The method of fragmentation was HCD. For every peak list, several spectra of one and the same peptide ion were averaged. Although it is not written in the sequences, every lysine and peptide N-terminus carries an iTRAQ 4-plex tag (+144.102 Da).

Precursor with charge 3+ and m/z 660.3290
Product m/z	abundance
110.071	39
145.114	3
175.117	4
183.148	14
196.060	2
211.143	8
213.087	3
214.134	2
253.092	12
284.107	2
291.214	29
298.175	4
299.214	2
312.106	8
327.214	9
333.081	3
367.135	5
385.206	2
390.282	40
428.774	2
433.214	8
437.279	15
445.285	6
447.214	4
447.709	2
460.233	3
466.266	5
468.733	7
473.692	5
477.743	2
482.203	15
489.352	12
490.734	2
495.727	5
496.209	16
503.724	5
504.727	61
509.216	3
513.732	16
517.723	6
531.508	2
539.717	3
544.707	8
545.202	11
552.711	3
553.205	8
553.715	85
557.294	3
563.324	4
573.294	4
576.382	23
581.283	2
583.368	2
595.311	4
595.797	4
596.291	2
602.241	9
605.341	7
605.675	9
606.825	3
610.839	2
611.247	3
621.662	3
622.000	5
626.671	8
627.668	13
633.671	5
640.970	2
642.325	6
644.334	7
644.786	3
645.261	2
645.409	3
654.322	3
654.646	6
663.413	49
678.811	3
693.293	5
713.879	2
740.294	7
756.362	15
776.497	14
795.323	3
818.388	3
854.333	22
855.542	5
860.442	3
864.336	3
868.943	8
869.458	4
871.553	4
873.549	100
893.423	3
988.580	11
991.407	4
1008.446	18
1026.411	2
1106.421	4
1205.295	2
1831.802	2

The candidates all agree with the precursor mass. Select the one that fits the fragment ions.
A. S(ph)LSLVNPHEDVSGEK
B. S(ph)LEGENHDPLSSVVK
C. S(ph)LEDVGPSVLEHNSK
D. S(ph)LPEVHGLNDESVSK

Which one? B, S(ph)LEGENHDPLSSVVK.

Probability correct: 0.99
Matched peaks:
ion	m/z
y1	291.214
y2	390.282
y3	489.352
y4	576.382
y5	663.413
y6	776.497
y7	873.549
y7(2+)	437.279
y8	988.580
y9(2+)	563.324
b1	312.106
b4	611.247
b5	740.294
b6	854.333
b7	991.407
b7(2+)	496.209
b8	1106.421
b8(2+)	553.715
b9(2+)	602.241
y5-H2O	645.409
y7-H2O	855.542
b2-H3PO4	327.214
b5-H3PO4	642.325
b6-H3PO4	756.362
b7-H3PO4	893.423
b7-H3PO4(2+)	447.214
b8-H3PO4	1008.446
b8-H3PO4(2+)	504.727
b8-H2O(2+)	544.707
b8-NH3(2+)	545.202
b11-H2O(2+)	693.293
precursor-H3PO4(3+)	627.668
precursor-H2O(3+)	654.322
precursor-NH3(3+)	654.646
internal PL-CO	183.148
internal PL	211.143
internal DP	213.087
internal HD	253.092
internal PLS	298.175
internal NHD	367.135
internal PLSS	385.206
imm H	110.071
b7-H3PO4(2+)+i	447.709